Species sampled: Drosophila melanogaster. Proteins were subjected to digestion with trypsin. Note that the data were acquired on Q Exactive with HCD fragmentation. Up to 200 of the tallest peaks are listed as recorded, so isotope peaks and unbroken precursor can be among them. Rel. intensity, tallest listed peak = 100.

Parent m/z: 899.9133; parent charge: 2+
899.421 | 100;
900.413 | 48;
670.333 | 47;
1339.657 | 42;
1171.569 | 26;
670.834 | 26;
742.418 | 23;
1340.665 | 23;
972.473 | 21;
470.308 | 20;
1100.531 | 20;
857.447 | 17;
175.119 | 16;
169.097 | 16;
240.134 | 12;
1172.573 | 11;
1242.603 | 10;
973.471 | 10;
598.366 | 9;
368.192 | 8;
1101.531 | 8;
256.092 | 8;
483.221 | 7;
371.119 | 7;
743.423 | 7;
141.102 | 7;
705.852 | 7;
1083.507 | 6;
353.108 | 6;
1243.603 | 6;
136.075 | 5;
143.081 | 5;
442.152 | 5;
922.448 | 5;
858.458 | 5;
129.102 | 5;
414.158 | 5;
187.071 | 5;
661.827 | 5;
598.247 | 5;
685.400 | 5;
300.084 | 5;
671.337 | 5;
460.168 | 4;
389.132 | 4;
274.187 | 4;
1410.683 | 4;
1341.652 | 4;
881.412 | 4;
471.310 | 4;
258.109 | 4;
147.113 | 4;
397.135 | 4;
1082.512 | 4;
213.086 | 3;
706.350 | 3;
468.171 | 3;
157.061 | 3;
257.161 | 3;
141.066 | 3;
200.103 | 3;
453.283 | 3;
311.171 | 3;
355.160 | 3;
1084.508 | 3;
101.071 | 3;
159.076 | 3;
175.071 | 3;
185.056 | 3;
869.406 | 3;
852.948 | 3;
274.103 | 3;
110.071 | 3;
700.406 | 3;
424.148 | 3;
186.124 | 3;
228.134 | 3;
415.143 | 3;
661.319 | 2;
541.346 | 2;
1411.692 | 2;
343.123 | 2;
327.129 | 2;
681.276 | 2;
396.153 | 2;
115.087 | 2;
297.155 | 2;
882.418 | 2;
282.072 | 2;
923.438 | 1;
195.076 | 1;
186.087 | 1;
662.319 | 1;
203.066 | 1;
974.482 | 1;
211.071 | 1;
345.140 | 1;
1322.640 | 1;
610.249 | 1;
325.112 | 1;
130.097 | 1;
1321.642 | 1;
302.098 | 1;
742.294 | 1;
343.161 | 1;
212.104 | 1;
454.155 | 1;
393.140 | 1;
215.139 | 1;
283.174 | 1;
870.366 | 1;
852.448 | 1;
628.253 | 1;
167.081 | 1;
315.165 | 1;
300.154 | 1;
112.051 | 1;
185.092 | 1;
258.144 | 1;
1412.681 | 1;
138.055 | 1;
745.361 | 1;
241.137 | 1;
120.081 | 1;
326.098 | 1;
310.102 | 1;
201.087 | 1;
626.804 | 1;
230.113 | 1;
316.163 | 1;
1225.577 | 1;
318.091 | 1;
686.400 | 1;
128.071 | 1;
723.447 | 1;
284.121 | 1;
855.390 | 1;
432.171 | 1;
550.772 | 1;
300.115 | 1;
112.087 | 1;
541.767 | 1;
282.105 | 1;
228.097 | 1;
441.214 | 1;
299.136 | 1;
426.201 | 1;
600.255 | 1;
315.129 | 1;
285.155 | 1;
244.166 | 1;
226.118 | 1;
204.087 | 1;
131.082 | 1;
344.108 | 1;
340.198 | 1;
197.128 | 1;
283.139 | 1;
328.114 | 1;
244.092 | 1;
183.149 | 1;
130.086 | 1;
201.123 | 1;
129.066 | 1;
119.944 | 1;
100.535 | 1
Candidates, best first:
1) ADN(+0.98)SAPAAQDDGSGAPVVR | 99%
Modified residues: deamidation on N3 | Precursor mass error: -0.5 ppm | Measured neutral mass: 1797.812 Da | Residues the ladder does not order: A1-D2, P16-V17
Fragment ions:
175.12 → y1
274.19 → y2
470.31 → y4
541.35 → y5
598.37 → y6
685.40 → y7
742.42 → y8
857.45 → y9
972.47 → y10
1100.53 → y11
550.77 → y11 2+
1171.57 → y12
1242.60 → y13
1339.66 → y14
670.33 → y14 2+
705.85 → y15 2+
187.07 → b2
302.10 → b3
389.13 → b4
460.17 → b5
628.25 → b7
257.16 → y2-NH3
453.28 → y4-NH3
1082.51 → y11-H2O
1083.51 → y11-NH3
541.77 → y11-H2O 2+
1225.58 → y13-NH3
1321.64 → y14-H2O
1322.64 → y14-NH3
855.39 → y18-H2O 2+
371.12 → b4-H2O
442.15 → b5-H2O
610.25 → b7-H2O
159.08 → a2
274.10 → a3
432.17 → a5
115.09 → internal AA-CO
129.07 → internal GA
141.10 → internal AP-CO
143.08 → internal AA
169.10 → internal AP
175.07 → internal N(+0.98)S-CO
185.06 → internal N(+0.98)S-H2O
197.13 → internal PV
200.10 → internal AQ
203.07 → internal N(+0.98)S
226.12 → internal GAP
240.13 → internal APA
244.09 → internal QD
300.08 → internal DN(+0.98)S-H2O
311.17 → internal APAA
315.13 → internal AQD
318.09 → internal DN(+0.98)S
368.19 → internal PAAQ
483.22 → internal PAAQD
598.25 → internal PAAQDD
101.07 → immonium Q
112.09 → immonium R-NH3
241.14 → internal APA 13C
471.31 → y4 13C
670.83 → y14 2+ 13C
671.34 → y14 2+ 13C2
686.40 → y7 13C
706.35 → y15 2+ 13C
743.42 → y8 13C
858.46 → y9 13C
973.47 → y10 13C
974.48 → y10 13C2
1084.51 → y11-NH3 13C
1101.53 → y11 13C
1172.57 → y12 13C
1243.60 → y13 13C
1340.67 → y14 13C